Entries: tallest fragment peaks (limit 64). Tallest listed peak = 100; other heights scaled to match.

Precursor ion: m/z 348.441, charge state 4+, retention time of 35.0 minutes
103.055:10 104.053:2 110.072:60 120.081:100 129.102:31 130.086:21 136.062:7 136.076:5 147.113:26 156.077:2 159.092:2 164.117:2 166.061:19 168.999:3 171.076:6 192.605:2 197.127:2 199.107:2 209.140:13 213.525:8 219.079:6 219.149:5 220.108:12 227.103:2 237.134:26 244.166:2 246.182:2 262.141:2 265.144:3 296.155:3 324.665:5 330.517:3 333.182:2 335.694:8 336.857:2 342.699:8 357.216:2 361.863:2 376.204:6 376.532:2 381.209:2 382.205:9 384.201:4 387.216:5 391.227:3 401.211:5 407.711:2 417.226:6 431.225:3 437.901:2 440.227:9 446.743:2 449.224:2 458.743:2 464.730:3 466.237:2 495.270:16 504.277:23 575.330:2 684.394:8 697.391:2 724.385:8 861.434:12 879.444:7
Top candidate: FVHPEMRPLHK, probability 0.90
Modified residues: none; Molecular formula: C64H99N19O14S; Share of listed intensity explained: 62%; Bond coverage: 5 of 10; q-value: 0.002; Neutral mass: 1389.735 Da; Residues whose order the peaks leave open: F1-V2, P4-E5, M6-R7, P8-H10
Fragment ions: y1 147.113, y6^2 391.227, y8^2 504.277, y9^3 382.205, b3 384.201, b3^2 192.605, b7^2 449.224, y1-H2O 129.102, y1-NH3 130.086, y7-H2O^2 446.743, y8-H2O^2 495.270, a2 219.149, int PE-CO 199.107, int VH-CO 209.140, int PE 227.103, int VH 237.134, imm(M) 104.053, imm(H) 110.072, imm(F) 120.081

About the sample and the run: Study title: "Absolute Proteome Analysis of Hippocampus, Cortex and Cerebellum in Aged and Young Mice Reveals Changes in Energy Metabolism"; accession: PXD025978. Species of origin: Mus musculus. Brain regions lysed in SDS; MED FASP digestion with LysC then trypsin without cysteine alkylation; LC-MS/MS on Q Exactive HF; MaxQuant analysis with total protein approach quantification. Sample conditions: strain: C57BL/10J; extract: SDS lysate, MED FASP LysC and trypsin digest. The protein sample was treated with trypsin for digestion. Spectra were acquired by HCD fragmentation; the instrument was Q Exactive HF.